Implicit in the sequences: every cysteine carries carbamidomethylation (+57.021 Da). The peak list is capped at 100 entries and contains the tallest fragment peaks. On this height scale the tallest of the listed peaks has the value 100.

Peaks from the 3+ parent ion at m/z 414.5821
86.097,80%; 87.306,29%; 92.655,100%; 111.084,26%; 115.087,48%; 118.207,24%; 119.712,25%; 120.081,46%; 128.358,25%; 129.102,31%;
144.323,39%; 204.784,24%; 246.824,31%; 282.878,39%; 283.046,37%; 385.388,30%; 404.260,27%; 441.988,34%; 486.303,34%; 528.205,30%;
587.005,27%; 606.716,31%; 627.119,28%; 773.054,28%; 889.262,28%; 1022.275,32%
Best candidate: AAQIVNQLTRK
Match probability: 0.60
Also possible: none of these (0.40)
Observed mass: 1240.724 Da
Annotation: {"404.260": "y3 +TRK", "486.303": "y8²⁺", "129.102": "y1-H2O", "115.087": "a2", "86.097": "imm L/I"}

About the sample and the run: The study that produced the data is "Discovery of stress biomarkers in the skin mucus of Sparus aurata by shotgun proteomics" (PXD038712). Derived from Sparus aurata. The sample: material: skin mucus; treatment: hypoxia. The peptides come from proteins digested with trypsin. Instrument | Q Exactive.